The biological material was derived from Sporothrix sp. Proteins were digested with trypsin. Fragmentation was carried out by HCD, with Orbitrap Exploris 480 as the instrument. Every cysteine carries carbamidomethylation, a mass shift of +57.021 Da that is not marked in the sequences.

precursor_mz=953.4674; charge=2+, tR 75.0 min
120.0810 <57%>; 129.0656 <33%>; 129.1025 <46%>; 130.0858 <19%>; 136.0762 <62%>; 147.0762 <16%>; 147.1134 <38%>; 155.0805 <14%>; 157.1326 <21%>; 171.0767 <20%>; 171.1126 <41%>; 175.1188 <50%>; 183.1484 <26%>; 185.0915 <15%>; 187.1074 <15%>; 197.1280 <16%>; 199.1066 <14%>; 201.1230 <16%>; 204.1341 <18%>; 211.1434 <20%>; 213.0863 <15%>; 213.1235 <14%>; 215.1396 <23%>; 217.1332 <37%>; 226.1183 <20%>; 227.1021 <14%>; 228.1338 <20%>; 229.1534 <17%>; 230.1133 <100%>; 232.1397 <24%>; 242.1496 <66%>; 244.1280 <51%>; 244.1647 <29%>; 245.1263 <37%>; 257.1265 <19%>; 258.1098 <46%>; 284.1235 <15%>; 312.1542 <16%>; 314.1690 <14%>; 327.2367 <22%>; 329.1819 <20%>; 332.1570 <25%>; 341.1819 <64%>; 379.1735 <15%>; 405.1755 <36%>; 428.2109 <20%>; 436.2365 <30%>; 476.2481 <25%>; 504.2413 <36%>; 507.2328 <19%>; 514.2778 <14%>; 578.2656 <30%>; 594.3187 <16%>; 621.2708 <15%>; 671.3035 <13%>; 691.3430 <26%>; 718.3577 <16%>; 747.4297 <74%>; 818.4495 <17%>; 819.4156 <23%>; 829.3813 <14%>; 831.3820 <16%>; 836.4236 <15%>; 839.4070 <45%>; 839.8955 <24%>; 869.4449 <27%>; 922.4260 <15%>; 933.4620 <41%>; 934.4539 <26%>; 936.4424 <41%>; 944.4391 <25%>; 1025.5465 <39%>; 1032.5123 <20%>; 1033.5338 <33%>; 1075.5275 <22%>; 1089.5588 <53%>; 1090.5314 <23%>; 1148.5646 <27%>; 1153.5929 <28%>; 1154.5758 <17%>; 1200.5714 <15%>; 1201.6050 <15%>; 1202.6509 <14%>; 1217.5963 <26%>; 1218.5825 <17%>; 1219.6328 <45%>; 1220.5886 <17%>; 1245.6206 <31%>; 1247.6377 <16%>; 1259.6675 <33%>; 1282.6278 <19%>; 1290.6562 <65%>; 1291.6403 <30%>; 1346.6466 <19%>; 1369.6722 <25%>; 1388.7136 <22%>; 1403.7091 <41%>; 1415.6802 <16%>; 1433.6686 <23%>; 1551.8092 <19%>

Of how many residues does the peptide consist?
A total of 17 residues.

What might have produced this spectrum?
1) IDPFSEQGVNQLAQM(ox)GR, 90%

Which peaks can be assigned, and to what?
| m/z | ion |
|---|---|
| 175.1188 | y1 |
| 232.1397 | y2 |
| 379.1735 | y3 |
| 507.2328 | y4 |
| 578.2656 | y5 |
| 691.3430 | y6 |
| 819.4156 | y7 |
| 933.4620 | y8 |
| 1032.5123 | y9 |
| 1089.5588 | y10 |
| 1217.5963 | y11 |
| 1346.6466 | y12 |
| 1433.6686 | y13 |
| 839.4070 | y15^2 |
| 1025.5465 | y10-CH4SO |
| 1200.5714 | y11-NH3 |
| 1369.6722 | y13-CH4SO |
| 1415.6802 | y13-H2O |
| 671.3035 | b6-H2O |
| 201.1230 | a2 |
| 944.4391 | prec-H2O^2 |
| 332.1570 | internal PFS |
| 120.0810 | imm(F) |